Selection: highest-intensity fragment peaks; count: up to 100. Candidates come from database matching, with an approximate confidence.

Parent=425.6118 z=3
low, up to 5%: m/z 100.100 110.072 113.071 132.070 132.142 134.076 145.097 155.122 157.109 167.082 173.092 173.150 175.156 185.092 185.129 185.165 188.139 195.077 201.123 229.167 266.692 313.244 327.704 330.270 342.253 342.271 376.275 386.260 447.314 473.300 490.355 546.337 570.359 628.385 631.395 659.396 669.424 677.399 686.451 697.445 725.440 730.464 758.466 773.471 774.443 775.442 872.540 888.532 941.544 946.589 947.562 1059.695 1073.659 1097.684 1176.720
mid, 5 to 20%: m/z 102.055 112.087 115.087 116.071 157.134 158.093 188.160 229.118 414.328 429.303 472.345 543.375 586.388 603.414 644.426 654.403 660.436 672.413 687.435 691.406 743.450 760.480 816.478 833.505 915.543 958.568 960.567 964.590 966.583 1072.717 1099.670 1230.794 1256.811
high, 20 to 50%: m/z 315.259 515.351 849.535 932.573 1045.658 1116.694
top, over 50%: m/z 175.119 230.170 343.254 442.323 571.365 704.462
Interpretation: [TMT6plex]-IVETAK[TMT6plex]R (0.99)
Matched intensity: 62%; Backbone bonds with an ion: 6 of 6; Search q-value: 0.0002; Protein: Small ribosomal subunit protein uS10 (rpsJ, Q931G5); Protein's organism: Staphylococcus aureus; Stretches of unproven order: none
Peak identities: 102.055 Imm-E; 112.087 Imm-R-NH3; 145.097 int. TA-CO; 157.109 y1-H2O; 158.093 y1-NH3; 173.092 int. TA; 175.119 y1; 201.123 int. VE-CO; 229.118 int. VE; 230.170 cleaved tag; 266.692 y2 2+; 315.259 a1; 343.254 b1; 414.328 a2; 429.303 int. AK[TMT6plex]; 442.323 b2; 515.351 y2-NH3; 543.375 a3; 571.365 b3; 586.388 y3-NH3; 603.414 y3; 654.403 b4-H2O; 659.396 int. ETAK[TMT6plex]; 672.413 b4; 686.451 y4-H2O; 687.435 y4-NH3; 704.462 y4; 725.440 b5-H2O; 743.450 b5; 816.478 y5-NH3; 833.505 y5; 915.543 y6-NH3; 932.573 y6

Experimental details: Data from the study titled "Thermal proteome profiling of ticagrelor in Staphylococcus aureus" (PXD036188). Taxon: Staphylococcus aureus. Sample conditions: tmt mix: ticagrelor doses and temperatures (2D thermal proteome profiling). Enzyme used for proteolysis: trypsin. MS instrument: Q Exactive.